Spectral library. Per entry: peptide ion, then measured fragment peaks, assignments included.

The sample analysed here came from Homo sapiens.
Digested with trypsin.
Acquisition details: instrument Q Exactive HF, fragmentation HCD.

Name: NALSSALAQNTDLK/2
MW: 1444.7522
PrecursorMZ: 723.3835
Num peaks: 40
120.081 20
129.102 47 y1-H2O
130.086 20 y1-NH3
136.075 25
147.112 28 y1
158.092 66 a2
173.128 24 internal LS-CO
175.119 20
186.087 93 b2
190.053 68
201.123 31 internal LS
216.097 26 internal NT
260.196 25 y2
281.160 16 b3-H2O
282.144 21 b3-NH3
294.147 16
299.170 77 b3
301.187 34
303.176 16
381.179 22
430.265 20
473.281 18
494.262 20
544.319 36
590.311 21 y5
643.387 25
658.376 100
714.423 62
718.370 20 y6
789.409 67 y7
813.493 16
902.490 46 y8
957.545 16
973.525 32 y9
1060.563 37 y10
1071.595 25
1128.612 32
1147.594 84 y11
1257.657 17
1260.677 17 y12
Match probability: 0.99